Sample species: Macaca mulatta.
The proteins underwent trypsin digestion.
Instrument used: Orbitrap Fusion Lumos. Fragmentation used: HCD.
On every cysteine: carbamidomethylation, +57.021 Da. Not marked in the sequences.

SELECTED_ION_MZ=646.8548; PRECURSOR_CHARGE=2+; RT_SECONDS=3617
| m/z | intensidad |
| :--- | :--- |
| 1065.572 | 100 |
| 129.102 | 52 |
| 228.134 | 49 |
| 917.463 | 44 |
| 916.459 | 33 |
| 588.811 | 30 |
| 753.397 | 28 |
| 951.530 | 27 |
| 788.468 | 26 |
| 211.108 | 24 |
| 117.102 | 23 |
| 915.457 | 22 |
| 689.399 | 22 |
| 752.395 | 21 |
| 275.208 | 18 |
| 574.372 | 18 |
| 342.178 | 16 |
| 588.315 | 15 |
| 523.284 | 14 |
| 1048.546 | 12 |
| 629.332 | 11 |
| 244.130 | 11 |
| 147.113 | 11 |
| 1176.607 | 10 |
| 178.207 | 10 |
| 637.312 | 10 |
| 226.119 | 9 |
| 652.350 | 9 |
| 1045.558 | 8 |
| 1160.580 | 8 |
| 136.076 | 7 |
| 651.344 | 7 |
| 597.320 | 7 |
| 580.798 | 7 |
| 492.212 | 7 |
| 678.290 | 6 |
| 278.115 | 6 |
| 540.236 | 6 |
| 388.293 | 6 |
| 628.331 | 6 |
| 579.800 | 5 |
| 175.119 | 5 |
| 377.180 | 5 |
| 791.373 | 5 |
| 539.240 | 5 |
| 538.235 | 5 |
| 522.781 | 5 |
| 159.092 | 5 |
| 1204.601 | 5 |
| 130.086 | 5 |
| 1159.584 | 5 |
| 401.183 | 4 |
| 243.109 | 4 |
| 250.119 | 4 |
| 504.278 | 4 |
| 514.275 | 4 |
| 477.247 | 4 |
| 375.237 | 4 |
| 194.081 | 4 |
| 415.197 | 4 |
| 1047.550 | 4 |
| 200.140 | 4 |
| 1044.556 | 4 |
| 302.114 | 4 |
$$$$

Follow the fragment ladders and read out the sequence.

With a charge of 2+, the precursor at m/z 646.8548 amounts to 1291.695 Da as a neutral molecule.

Reading the y ions from the C-terminus, with water plus a proton (19.018) as the start:
y1 147.113: +128.095 = K
y2 275.208: +128.095 = K
y3 388.293: +113.085 = L/I
y4 574.372: +186.079 = W
y5 689.399: +115.027 = D
y6 788.468: +99.069 = V
y7 951.530: +163.062 = Y
y8 1065.572: +114.042 = N
From the last y ion to the intact peptide (MH+): 227.13 = a gap that could be A + R, or L/I + N, or Q + V

The b ladder begins at 1.007 (a proton) and is read from the N-terminus:
b2 228.134: +227.127 = a gap that could be A + R, or L/I + N, or Q + V
b3 342.178: +114.044 = N

What the steps support is (227.127 Da)NYVDWLKK; they leave the rest open. Each L may be isoleucine.

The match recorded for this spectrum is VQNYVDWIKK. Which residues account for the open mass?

The gap of 227.127 is VQ, calculated 227.127.
Whole peptide: calculated 1291.692 Da, measured 1291.695.

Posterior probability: 99%
Ions assigned: y1-H2O+ at 129.10; y1-NH3+ at 130.09; immonium Y at 136.08; y1+ at 147.11; immonium W at 159.09; a2+ at 200.14; b2-NH3+ at 211.11; b2+ at 228.13; internal QN at 243.11; internal NY-CO at 250.12; y2+ at 275.21; internal NY at 278.12; internal DW at 302.11; b3+ at 342.18; internal NYV at 377.18; y3+ at 388.29; internal VDW at 401.18; internal DWI at 415.20; internal NYVD at 492.21; y4+ at 574.37; y9-H2O++ at 588.32; y9-NH3++ at 588.81; y9++ at 597.32; y5+ at 689.40; y6+ at 788.47; y7+ at 951.53; y8-NH3+ at 1048.55; y8+ at 1065.57; y9-NH3+ at 1176.61